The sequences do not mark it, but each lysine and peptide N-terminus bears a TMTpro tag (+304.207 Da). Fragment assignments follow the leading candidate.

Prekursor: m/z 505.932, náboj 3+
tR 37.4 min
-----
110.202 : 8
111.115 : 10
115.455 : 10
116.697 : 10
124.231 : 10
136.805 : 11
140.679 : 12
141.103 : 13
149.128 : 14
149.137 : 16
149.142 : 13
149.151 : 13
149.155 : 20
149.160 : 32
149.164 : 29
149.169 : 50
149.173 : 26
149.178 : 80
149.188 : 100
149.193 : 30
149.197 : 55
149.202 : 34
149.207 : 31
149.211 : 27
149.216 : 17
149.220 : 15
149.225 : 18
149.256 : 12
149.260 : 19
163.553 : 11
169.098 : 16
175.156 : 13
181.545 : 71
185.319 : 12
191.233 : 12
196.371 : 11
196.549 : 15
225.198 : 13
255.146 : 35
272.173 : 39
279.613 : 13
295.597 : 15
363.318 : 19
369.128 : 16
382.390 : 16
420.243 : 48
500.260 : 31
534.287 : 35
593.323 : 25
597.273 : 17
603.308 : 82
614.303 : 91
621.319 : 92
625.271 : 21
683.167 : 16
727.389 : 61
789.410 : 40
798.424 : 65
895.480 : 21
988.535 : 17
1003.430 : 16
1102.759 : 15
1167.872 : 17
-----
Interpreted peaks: 272.173 (y2), 500.260 (y4), 614.303 (y5), 727.389 (y6), 798.424 (y7), 895.480 (y8), 420.243 (b1), 534.287 (b3), 621.319 (b4), 789.410 (b6), 255.146 (y2-NH3), 597.273 (y5-NH3), 603.308 (b4-H2O), 593.323 (a4)
Proposed sequence: N(deam)GGSPALNNNPR
Confidence: 99%
Modified residues: deamidation on N1
Molecular formula: C56[13C]7H103N19[15N]2O22
Monoisotopic mass: 1514.7762 Da
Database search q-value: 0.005
Source protein: Phospholipid phosphatase 3 (Plpp3, Q99JY8)
Residues: 16-27
Measured neutral mass: 1514.774 Da

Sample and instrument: The material is from Mus musculus. Sample conditions: strain: Ts65Dn x B6C3F1 offspring; material: cerebral cortex synaptic fraction; extract: Triton-insoluble synaptic fraction. enzyme=trypsin. MS/MS acquired on Orbitrap Fusion.